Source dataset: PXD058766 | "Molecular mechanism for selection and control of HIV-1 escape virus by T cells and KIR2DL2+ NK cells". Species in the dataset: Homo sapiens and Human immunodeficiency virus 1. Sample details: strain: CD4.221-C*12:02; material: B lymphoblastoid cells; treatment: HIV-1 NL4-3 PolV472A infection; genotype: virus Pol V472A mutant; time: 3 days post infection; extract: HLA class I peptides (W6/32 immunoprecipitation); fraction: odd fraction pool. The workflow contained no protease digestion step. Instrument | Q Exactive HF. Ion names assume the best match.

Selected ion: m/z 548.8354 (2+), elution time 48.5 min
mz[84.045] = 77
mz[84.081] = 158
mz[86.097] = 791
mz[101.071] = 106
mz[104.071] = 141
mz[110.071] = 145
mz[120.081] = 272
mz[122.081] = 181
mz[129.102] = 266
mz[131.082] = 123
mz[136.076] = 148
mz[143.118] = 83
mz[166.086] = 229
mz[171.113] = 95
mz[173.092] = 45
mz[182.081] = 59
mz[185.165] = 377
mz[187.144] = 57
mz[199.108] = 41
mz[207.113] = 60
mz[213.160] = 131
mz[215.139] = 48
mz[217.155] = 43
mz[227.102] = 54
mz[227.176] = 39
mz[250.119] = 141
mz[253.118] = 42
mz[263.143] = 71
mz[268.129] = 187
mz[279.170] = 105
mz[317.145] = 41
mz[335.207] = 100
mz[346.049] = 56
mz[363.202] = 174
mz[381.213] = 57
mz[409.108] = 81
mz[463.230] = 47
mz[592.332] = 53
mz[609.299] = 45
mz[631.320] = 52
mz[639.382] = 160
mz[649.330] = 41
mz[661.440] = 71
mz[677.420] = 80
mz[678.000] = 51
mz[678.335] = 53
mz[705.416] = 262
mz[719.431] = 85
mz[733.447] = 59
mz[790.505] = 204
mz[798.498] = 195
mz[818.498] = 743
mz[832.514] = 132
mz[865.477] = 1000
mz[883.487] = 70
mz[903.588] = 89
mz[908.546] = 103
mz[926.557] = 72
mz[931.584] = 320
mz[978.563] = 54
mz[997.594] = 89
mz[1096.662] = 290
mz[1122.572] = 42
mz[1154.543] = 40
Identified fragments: {"166.086": "y1", "279.170": "y2", "661.440": "y5", "798.498": "y6", "926.557": "y7", "997.594": "y8", "171.113": "b2", "592.332": "b5", "705.416": "b6", "818.498": "b7", "931.584": "b8", "143.118": "a2", "677.420": "a6", "790.505": "a7", "903.588": "a8", "1096.662": "precursor", "84.045": "imm. Q-NH3", "86.097": "imm. L/I", "101.071": "imm. Q", "110.071": "imm. H", "120.081": "imm. F"}
Peptide matches: {"VAQHRILIF": "99%"}
Molecular formula: C52H85N15O11 | Calculated monoisotopic mass: 1095.6553 Da | Precursor error: +0.9 ppm | Matched intensity: 47% | Bonds covered: 8 of 8 | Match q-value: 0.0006 | Protein's organism: Homo sapiens | Neutral mass: 1095.656 Da | Order taken from the database: none